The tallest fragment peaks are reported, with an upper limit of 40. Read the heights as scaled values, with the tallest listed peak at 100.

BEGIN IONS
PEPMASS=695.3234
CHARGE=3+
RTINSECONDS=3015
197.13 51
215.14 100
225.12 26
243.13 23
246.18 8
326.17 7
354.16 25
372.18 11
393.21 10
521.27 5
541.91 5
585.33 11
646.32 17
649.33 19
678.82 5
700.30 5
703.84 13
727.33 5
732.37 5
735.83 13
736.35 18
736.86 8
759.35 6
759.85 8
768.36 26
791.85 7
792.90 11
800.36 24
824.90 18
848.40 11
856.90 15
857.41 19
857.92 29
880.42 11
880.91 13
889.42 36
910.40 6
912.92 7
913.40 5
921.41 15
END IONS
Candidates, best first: {"EIELEDK[Carbamidomethyl]FENMGAQM[Oxidation]VK": "uncertain, 40%", "EIELEDKFENM[Carbamidomethyl]GAQM[Oxidation]VK": "outside chance, 20%", "EIELEDKFE[Carbamidomethyl]NMGAQM[Oxidation]VK": "outside chance, 10%"}
The fragments leave the site open.
Neutral mass: 2082.948 Da
Annotation (top candidate):
| m/z | ion |
|---|---|
| 215.14 | a2 |
| 225.12 | b2-H2O |
| 243.13 | b2 |
| 246.18 | y2 |
| 354.16 | b3-H2O |
| 372.18 | b3 |
| 393.21 | y3 |
| 521.27 | y4 |
| 585.33 | y6-CH4SO |
| 649.33 | y6 |
| 703.84 | y12-CH4SO++ |
| 735.83 | y12++ |
| 768.36 | y13-CH4SO++ |
| 800.36 | y13++ |
| 824.90 | y14-CH4SO++ |
| 856.90 | y14++ |
| 889.42 | y15-CH4SO++ |
| 921.41 | y15++ |

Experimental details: The proteins underwent trypsin digestion. MS instrument: Orbitrap Fusion Lumos | fragmentation: HCD.